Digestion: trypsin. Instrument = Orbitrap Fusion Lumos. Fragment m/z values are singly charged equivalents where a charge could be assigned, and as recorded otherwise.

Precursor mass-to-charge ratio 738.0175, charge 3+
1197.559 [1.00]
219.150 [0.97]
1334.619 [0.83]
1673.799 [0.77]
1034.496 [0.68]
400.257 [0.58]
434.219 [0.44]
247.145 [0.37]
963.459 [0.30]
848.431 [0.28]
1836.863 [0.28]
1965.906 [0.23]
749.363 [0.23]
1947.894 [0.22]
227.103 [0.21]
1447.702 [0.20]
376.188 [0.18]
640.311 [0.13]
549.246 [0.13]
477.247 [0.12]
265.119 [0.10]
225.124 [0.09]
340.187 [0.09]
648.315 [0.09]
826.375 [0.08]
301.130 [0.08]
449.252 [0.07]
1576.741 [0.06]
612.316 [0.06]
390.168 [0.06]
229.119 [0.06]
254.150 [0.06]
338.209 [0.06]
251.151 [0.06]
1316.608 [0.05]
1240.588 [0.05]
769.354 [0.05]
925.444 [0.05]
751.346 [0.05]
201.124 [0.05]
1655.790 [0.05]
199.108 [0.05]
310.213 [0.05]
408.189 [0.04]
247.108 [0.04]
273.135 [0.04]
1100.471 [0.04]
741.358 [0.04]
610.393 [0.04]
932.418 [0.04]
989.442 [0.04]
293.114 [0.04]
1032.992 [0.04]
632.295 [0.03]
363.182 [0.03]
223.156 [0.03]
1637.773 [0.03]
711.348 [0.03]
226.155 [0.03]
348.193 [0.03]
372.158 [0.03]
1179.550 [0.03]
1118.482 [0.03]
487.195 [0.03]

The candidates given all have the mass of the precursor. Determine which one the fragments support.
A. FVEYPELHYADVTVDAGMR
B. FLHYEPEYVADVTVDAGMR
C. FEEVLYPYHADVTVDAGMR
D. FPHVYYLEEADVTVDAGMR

Answer: A (FVEYPELHYADVTVDAGMR). How many b and y ions does each candidate match? 19 for A, 11 for B, 11 for C and 10 for D.

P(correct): 99%
Ion assignments: 1197.559 -> y11+, 219.150 -> a2+, 1334.619 -> y12+, 1673.799 -> y15+, 1034.496 -> y10+, 434.219 -> y4+, 247.145 -> b2+, 963.459 -> y9+, 848.431 -> y8+, 1836.863 -> y16+, 1965.906 -> y17+, 749.363 -> y7+, 1947.894 -> y17-H2O+, 227.103 -> int(PE), 1447.702 -> y13+, 376.188 -> b3+, 640.311 -> int(PELHY), 549.246 -> y5+, 477.247 -> int(PELH), 265.119 -> int(EY-CO), 340.187 -> int(PEL), 648.315 -> y6+, 301.130 -> int(HY), 1576.741 -> y14+, 390.168 -> int(EYP), 229.119 -> int(VE), 251.151 -> int(LH), 1316.608 -> y12-H2O+, 925.444 -> b16++, 201.124 -> int(VT), 1655.790 -> y15-H2O+, 199.108 -> int(PE-CO), 273.135 -> int(HY-CO), 293.114 -> int(EY), 1032.992 -> y18++, 363.182 -> y3+, 223.156 -> int(LH-CO), 711.348 -> int(PELHYA), 348.193 -> a3+, 372.158 -> int(EYP-H2O), 1179.550 -> y11-H2O+, 487.195 -> int(HYAD)